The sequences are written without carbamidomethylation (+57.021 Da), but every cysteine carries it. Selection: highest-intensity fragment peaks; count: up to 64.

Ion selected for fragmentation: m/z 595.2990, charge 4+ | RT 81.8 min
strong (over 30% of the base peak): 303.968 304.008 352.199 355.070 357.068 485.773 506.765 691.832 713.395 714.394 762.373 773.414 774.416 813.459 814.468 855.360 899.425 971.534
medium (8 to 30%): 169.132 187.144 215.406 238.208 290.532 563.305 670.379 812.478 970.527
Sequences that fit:
  TLHWDSDPSTLLLHSDSQLGR (confidence 90%)
Modifications: none | Theoretical neutral mass: 2377.1662 Da | Protein match: Dynein, cytoplasmic 1, intermediate chain 2a-like isoform X1 (dync1i2b, A0A8M3B334) | Protein positions: 123-143 | Residues the ladder does not order: T1-H3, W4-D7, P8-S9, T10-L11, S15-R21
Peak annotations: [(187.144, "a_2+"), (352.199, "b_3+"), (506.765, "y_9++"), (563.305, "y_10++"), (670.379, "y_12++"), (762.373, "y_7+"), (855.360, "b_7+"), (899.425, "y_8+")]

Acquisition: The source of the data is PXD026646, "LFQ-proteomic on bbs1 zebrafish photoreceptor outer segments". Material from Danio rerio was analysed. The proteins had been digested by trypsin. The mass spectrometer used was Q Exactive HF, with HCD as the fragmentation method.